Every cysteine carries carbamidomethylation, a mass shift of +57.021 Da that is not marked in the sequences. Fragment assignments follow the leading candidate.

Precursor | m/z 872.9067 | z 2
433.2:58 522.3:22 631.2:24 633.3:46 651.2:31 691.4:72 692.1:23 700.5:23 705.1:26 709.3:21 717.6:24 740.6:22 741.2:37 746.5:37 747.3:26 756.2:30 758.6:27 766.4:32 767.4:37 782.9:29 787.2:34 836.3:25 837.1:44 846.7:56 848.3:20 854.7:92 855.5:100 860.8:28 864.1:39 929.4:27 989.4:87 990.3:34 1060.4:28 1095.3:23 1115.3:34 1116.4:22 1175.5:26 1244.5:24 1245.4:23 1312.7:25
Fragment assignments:
* 522.3 = y4
* 651.2 = y5
* 691.4 = y11 2+
* 741.2 = y12 2+
* 766.4 = y6
* 864.1 = parent-H2O 2+
* 929.4 = y7
* 1115.3 = y9
* 1116.4 = y9 M+1
* 1244.5 = y10
* 1245.4 = y10 M+1
Sequence: TYVHESVYDEFVEK
Estimated confidence: very strong
Modified residues: none
Theoretical neutral mass: 1743.7992 Da
Precursor mass error: -0.2 ppm
Explained intensity: 25%
Residues the ladder does not order: T1-Y2, S6-V7, F11-K14

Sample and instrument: Protease for the digest: trypsin. Frag. method: CID. Fragment m/z values are accurate only to about 0.5.